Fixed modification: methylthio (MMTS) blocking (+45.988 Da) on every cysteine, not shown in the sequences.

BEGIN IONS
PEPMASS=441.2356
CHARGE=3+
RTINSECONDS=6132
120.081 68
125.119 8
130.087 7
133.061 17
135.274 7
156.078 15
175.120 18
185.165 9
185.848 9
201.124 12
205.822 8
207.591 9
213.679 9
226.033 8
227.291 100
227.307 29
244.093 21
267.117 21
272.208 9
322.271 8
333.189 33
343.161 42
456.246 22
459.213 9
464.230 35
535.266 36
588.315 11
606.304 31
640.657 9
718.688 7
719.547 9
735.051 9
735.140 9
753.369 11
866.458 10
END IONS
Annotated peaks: 120.08 Imm-F; 175.12 y1; 244.09 b2; 333.19 y3; 343.16 b3; 456.25 b4; 464.23 y4; 535.27 y5; 606.30 y6; 753.37 y7; 866.46 y8
Top hit: DQVLLFAAMASR
Match probability: 0.99
Molecular formula: C58H96N16O17S | Precursor mass error: -0.8 ppm | Explained intensity: 48% | Measured neutral mass: 1320.685 Da | Residues whose order the peaks leave open: D1-Q2, A10-S11

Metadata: Sample from Arabidopsis thaliana. Protein cleavage by trypsin. Data were collected with HCD fragmentation on Orbitrap Exploris 480.